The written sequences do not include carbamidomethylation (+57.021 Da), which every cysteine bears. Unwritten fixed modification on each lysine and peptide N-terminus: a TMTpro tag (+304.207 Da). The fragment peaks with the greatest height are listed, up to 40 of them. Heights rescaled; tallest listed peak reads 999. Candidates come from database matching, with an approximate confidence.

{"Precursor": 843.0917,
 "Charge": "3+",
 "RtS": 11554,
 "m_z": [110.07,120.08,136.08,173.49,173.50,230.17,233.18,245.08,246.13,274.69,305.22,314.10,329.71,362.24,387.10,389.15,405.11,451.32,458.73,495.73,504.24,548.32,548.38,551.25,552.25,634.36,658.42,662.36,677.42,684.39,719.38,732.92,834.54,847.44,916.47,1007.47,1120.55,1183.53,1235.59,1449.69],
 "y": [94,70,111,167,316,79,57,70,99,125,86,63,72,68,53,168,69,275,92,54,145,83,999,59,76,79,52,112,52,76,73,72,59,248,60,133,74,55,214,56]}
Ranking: {"GWNGQCLDVDECLQPK": "99%"}
Elemental formula: C96[13C]14H173N25[15N]4O34S2
Error: +1.6 ppm
Share of listed intensity explained: 60%
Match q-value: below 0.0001
Protein match: Latent-transforming growth factor beta-binding protein 1 (Ltbp1, Q8CG19)
Position in protein: 1023-1038
Organism: Mus musculus
Precursor neutral mass: 2526.253 Da
Peak annotations: 548.38: y(2), 451.32: y(1), 847.44: b(5), 1235.59: b(8), 389.15: internal CLD, 1007.47: b(6), 274.69: y(2)++, 662.36: b(3), 305.22: tag ion, 548.32: b(2), 1120.55: b(7), 719.38: b(4), 245.08: internal DE, 405.11: internal DEC, 362.24: b(1), 1449.69: b(10), 387.10: internal DEC-H2O, 658.42: y(3)-H2O

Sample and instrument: The sample is from Mus musculus. enzyme=trypsin. Note that the data were acquired on Orbitrap Fusion with HCD fragmentation.